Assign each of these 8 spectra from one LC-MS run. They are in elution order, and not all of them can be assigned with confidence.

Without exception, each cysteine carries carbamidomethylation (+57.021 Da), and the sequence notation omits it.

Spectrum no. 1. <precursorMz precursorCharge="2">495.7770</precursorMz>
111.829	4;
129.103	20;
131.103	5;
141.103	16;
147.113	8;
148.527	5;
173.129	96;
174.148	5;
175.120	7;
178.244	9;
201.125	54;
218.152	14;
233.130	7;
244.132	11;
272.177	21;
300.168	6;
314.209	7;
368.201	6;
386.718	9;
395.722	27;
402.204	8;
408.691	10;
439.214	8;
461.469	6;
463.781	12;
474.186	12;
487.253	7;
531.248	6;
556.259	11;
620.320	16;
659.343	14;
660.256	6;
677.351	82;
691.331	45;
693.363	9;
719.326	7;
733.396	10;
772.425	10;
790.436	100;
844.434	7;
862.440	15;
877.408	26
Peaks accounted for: [(129.103, "y(1)-H2O"), (147.113, "y(1)"), (173.129, "a(2)"), (201.125, "b(2)"), (244.132, "int(DK)"), (314.209, "b(3)"), (386.718, "y(7)-H2O 2+"), (395.722, "y(7) 2+"), (620.320, "y(5)"), (659.343, "y(6)-H2O"), (677.351, "y(6)"), (772.425, "y(7)-H2O"), (790.436, "y(7)"), (844.434, "b(8)")]
Possible peptides:
1. SLLGTDKEK | favoured, 70%

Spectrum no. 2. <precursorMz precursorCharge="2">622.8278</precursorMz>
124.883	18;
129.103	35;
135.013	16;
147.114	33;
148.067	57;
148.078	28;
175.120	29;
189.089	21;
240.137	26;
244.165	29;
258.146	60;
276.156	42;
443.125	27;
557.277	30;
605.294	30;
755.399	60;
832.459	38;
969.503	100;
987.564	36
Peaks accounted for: [(129.103, "y(1)-H2O"), (147.114, "y(1)"), (258.146, "y(2)-H2O"), (276.156, "y(2)"), (557.277, "b(5)"), (755.399, "b(7)"), (969.503, "b(9)")]
Possible peptides:
1. GRVEDVVVDEK | probable, 90%

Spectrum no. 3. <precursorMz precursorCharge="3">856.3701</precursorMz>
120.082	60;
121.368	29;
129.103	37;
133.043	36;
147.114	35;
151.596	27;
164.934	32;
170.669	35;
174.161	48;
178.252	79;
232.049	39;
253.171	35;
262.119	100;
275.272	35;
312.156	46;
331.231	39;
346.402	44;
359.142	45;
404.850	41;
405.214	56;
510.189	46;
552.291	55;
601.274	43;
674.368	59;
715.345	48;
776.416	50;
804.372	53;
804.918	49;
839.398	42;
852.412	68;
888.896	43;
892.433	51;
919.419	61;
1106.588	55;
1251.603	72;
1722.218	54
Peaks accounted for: [(120.082, "imm F"), (129.103, "y(1)-H2O"), (133.043, "imm C(cam)"), (147.114, "y(1)"), (262.119, "b(2)"), (359.142, "int(CPT)"), (405.214, "y(4)"), (552.291, "y(5)"), (715.345, "y(6)"), (852.412, "y(7)"), (1251.603, "y(11)")]
Possible peptides:
1. FNCPTATTM[Oxidation]FEGNEVHYFSGNK | uncertain, 60%

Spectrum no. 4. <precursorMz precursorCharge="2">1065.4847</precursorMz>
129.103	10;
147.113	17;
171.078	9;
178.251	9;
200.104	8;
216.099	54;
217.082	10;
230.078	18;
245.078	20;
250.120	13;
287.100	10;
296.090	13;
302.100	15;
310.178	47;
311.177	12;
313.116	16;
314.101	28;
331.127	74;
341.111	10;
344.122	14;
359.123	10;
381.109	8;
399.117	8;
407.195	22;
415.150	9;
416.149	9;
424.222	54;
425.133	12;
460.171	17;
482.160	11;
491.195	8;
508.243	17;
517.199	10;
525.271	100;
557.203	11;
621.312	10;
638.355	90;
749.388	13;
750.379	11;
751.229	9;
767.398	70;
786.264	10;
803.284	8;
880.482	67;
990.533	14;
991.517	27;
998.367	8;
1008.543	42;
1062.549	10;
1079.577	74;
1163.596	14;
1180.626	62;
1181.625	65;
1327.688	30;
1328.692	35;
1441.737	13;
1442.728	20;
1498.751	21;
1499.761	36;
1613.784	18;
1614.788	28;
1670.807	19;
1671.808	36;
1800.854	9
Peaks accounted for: nothing assigned
Possible peptides: unidentified

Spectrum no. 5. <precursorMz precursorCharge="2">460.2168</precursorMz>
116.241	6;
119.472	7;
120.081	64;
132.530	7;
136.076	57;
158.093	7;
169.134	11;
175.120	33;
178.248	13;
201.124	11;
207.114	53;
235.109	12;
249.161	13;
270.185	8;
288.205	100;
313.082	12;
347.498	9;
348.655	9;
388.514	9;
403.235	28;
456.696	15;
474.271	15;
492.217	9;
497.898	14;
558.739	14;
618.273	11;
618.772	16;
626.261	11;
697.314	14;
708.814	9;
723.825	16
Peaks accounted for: nothing assigned
Possible peptides: no confident match

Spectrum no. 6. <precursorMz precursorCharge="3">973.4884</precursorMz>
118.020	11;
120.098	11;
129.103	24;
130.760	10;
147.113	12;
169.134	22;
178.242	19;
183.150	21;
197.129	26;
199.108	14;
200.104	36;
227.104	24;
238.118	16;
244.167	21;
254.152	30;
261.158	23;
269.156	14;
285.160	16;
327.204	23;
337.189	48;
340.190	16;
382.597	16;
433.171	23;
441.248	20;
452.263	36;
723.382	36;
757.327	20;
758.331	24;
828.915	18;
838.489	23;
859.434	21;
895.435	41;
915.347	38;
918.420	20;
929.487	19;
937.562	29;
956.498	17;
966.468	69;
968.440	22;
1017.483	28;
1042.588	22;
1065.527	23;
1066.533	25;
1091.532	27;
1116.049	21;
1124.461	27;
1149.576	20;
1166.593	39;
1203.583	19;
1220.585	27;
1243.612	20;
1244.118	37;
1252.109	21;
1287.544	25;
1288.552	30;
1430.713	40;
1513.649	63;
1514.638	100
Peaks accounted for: nothing assigned
Possible peptides: no reliable match

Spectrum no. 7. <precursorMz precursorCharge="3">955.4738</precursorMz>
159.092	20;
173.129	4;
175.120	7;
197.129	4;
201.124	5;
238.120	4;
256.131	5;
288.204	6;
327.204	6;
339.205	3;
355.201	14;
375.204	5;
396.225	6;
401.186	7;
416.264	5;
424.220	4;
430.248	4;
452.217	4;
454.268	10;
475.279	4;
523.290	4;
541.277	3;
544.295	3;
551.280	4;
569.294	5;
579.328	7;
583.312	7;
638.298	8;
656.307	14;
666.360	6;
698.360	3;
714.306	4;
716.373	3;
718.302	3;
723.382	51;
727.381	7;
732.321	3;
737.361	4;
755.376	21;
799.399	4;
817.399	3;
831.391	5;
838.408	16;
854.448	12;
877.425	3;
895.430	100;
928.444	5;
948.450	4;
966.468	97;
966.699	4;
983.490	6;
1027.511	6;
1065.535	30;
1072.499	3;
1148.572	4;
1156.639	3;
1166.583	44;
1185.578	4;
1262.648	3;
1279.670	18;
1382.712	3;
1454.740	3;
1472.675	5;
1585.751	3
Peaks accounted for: nothing assigned
Possible peptides: unidentified

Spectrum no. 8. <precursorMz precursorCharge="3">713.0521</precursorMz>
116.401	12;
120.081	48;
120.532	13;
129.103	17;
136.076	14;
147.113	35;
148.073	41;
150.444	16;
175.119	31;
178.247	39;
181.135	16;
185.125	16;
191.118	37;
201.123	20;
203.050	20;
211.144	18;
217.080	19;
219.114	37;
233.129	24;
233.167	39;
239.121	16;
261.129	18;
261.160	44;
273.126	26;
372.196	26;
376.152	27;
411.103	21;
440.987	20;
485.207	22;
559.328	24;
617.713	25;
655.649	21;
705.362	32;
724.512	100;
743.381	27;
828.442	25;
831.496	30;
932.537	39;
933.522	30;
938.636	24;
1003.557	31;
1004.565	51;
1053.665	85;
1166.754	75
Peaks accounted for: [(120.081, "imm F"), (129.103, "y(1)-H2O"), (136.076, "imm Y"), (147.113, "y(1)"), (191.118, "a(2)"), (219.114, "b(2)"), (376.152, "int(PYD)"), (559.328, "b(6)"), (831.496, "y(7)"), (932.537, "y(8)")]
Possible peptides:
1. AFIGGLPYDSIATDIETILK | probable, 90%

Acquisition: The sample was obtained from Caenorhabditis elegans. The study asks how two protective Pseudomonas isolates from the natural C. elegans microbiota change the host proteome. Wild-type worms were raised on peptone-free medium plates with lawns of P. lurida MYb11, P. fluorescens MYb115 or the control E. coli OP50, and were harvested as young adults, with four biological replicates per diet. Conditions of this sample: material: whole body; genotype: wild type; treatment: Pseudomonas lurida MYb11; time: 12 h post L4 (young adult); medium: peptone-free medium plates. The proteins underwent trypsin digestion. Mass spectrometer: Orbitrap Fusion Lumos. Fragmentation method: HCD.